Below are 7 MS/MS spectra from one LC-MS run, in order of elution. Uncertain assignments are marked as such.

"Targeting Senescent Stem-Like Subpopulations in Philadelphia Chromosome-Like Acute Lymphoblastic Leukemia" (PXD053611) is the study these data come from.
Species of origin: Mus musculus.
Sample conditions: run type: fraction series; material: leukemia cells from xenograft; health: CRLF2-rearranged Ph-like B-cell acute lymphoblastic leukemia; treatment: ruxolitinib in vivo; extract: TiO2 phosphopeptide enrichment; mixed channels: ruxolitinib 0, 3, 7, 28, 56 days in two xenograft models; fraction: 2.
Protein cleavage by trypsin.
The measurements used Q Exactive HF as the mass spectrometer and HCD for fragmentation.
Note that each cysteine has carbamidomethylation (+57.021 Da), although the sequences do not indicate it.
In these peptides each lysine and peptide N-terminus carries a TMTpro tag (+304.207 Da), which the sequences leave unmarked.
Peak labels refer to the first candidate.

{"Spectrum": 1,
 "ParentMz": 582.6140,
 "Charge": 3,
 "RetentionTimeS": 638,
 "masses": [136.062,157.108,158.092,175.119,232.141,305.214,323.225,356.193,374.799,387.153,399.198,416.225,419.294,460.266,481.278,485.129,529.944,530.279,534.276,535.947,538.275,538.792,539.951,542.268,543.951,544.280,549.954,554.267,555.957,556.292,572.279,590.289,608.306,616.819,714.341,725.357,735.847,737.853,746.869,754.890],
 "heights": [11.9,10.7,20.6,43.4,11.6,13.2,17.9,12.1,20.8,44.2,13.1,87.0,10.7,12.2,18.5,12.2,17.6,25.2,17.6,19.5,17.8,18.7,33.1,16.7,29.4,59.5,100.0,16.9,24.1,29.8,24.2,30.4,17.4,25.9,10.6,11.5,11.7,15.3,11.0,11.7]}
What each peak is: 175.119 [y1]; 232.141 [y2]; 416.225 [y4]; 481.278 [b5++]; 538.792 [b6++]; 157.108 [y1-H2O]; 158.092 [y1-NH3]; 399.198 [y4-NH3]; 572.279 [y6-H3PO4]; 530.279 [b6-NH3++]; 616.819 [b8-H3PO4++]; 549.954 [precursor-H3PO4+++]; 305.214 [intact tag]
Leading candidate: RQSERDSS(ph)PSGR
Match probability: 0.95

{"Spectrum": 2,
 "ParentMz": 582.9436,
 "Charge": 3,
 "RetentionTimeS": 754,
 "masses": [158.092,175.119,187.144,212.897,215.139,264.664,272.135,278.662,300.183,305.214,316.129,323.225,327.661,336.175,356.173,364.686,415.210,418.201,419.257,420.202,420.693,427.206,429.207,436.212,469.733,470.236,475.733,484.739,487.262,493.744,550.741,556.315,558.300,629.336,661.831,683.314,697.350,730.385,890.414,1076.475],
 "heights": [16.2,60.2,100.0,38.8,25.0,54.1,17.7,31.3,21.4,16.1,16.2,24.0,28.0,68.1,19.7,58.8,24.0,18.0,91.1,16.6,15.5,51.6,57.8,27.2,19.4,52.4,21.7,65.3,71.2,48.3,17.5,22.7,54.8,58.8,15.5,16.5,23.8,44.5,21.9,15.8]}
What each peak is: 175.119 [y1]; 487.262 [y4]; 558.300 [y5]; 629.336 [y6]; 730.385 [y7]; 890.414 [y8]; 1076.475 [y10]; 419.257 [b1]; 556.315 [b2]; 278.662 [b2++]; 336.175 [b3++]; 364.686 [b4++]; 429.207 [b5++]; 158.092 [y1-NH3]; 272.135 [y2-NH3]; 470.236 [y4-NH3]; 327.661 [b3-NH3++]; 356.173 [b4-NH3++]; 420.202 [b5-H2O++]; 420.693 [b5-NH3++]; 550.741 [b7-H2O++]; 305.214 [intact tag]
Leading candidate: NHDGECTAAPTNR
Match probability: 0.99

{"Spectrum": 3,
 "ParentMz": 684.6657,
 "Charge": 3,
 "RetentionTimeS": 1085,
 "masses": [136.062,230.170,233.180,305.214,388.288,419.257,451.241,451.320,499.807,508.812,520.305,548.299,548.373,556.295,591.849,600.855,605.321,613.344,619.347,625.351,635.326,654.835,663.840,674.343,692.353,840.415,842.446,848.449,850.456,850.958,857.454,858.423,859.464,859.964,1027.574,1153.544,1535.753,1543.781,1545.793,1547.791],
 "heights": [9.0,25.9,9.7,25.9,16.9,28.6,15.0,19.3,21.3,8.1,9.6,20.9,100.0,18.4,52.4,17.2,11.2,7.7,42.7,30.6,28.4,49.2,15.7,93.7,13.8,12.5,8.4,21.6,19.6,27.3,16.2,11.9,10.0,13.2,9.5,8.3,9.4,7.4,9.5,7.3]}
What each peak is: 451.320 [y1]; 548.373 [y2]; 419.257 [b1]; 548.299 [b2]; 605.321 [b3]; 499.807 [y6-H3PO4++]; 591.849 [y8-H3PO4++]; 1535.753 [y11-H3PO4]; 674.343 [b4-H3PO4]; 858.423 [b6-H3PO4]; 556.295 [b8-H3PO4++]; 520.305 [a2]; 305.214 [intact tag]
Leading candidate: NEGS(ph)PSPRQS(ph)PK
Match probability: 0.60
Alternatives: NEGSPS(ph)PRQS(ph)PK (prob. 0.35)
The peaks do not settle the modification site.

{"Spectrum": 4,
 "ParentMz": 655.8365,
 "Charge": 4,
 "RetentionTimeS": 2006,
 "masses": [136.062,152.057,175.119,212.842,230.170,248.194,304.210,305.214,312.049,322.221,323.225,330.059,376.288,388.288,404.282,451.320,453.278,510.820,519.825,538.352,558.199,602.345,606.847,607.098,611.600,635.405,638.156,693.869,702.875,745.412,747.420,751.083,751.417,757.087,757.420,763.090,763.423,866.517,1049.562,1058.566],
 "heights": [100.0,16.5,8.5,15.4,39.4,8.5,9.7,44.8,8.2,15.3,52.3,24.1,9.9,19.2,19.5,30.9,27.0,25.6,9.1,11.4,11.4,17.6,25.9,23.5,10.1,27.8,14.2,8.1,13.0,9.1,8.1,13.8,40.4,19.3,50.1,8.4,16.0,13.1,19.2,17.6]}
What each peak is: 451.320 [y1]; 538.352 [y2]; 635.405 [y3]; 453.278 [y5++]; 404.282 [b1]; 702.875 [y10-H3PO4++]; 510.820 [b4-H3PO4++]; 376.288 [a1]; 305.214 [intact tag]
Leading candidate: VKS(ph)DES(ph)SVDRNPSK
Match probability: 0.40
Alternatives: VKS(ph)DESS(ph)VDRNPSK (prob. 0.35); VKSDES(ph)S(ph)VDRNPSK (prob. 0.10)
The peaks do not settle the modification site.

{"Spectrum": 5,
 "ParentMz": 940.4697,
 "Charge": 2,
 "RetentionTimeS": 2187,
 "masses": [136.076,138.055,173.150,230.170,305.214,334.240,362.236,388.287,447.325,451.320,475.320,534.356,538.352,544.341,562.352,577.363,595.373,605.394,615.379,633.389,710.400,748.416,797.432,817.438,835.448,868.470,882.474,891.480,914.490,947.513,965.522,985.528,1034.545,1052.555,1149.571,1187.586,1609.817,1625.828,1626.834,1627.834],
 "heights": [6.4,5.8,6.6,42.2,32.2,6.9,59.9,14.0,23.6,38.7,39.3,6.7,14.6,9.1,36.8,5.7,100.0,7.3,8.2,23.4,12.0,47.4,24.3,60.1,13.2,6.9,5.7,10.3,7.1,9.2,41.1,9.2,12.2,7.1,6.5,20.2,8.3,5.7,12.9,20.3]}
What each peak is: 451.320 [y1]; 538.352 [y2]; 595.373 [y3]; 710.400 [y4]; 797.432 [y5]; 868.470 [y6]; 965.522 [y7]; 362.236 [b1]; 475.320 [b2]; 562.352 [b3]; 633.389 [b4]; 748.416 [b5]; 577.363 [y3-H2O]; 947.513 [y7-H2O]; 1034.545 [y8-H3PO4]; 1149.571 [y9-H3PO4]; 544.341 [b3-H2O]; 615.379 [b4-H2O]; 817.438 [b6-H3PO4]; 914.490 [b7-H3PO4]; 985.528 [b8-H3PO4]; 1187.586 [b10-H3PO4]; 334.240 [a1]; 447.325 [a2]; 534.356 [a3]; 605.394 [a4]; 891.480 [precursor-H3PO4++]; 305.214 [intact tag]
Leading candidate: GLSADS(ph)PASDGSK
Match probability: 0.99

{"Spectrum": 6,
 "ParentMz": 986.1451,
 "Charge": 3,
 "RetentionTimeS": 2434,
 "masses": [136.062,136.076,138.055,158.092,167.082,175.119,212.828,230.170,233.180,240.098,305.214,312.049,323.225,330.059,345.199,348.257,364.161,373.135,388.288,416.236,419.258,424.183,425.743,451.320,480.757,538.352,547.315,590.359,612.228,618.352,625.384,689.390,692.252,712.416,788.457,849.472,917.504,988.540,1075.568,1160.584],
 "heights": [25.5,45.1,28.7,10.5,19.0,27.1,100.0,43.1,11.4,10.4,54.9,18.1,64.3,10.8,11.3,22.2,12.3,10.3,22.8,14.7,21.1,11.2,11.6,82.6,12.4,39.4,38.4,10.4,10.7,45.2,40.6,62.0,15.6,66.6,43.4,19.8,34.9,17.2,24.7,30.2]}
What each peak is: 451.320 [y1]; 538.352 [y2]; 625.384 [y3]; 712.416 [y4]; 849.472 [y5]; 1075.568 [y7]; 419.258 [b1]; 547.315 [b2]; 618.352 [b3]; 689.390 [b4]; 788.457 [b5]; 917.504 [b6]; 988.540 [b7]; 1160.584 [b9]; 416.236 [y5-H2O++]; 480.757 [y6-H2O++]; 590.359 [a3]; 364.161 [PEH internal]; 373.135 [EAGD internal]; 305.214 [intact tag]
Leading candidate: NQAAVEAGDVASPADT(ph)PEHSSSK
Match probability: 0.55
Alternatives: NQAAVEAGDVAS(ph)PADTPEHSSSK (prob. 0.45)
The peaks do not settle the modification site.

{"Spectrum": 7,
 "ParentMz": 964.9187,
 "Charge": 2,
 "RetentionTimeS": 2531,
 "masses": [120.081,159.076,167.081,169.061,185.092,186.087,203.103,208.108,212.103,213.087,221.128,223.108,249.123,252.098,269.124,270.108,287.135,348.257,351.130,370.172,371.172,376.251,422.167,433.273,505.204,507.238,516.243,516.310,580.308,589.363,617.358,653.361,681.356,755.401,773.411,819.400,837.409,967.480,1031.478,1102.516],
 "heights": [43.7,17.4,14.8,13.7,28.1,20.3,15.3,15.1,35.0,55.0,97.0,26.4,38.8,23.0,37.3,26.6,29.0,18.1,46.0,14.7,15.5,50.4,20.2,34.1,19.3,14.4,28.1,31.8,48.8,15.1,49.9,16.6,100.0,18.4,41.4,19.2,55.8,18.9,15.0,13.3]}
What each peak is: 223.108 [y2]; 376.251 [b1]; 433.273 [b2]; 580.308 [b3]; 681.356 [b4]; 516.310 [b3-CH4SO]; 617.358 [b4-CH4SO]; 837.409 [b6-H3PO4]; 348.257 [a1]; 653.361 [a4]; 269.124 [TGQ-H2O internal]; 287.135 [TGQ internal]; 120.081 [imm F]
Leading candidate: AGM(ox)TSS(ph)PDATTGQTFG
Match probability: 0.70
Alternatives: AGM(ox)TS(ph)SPDATTGQTFG (prob. 0.15)
The peaks do not settle the modification site.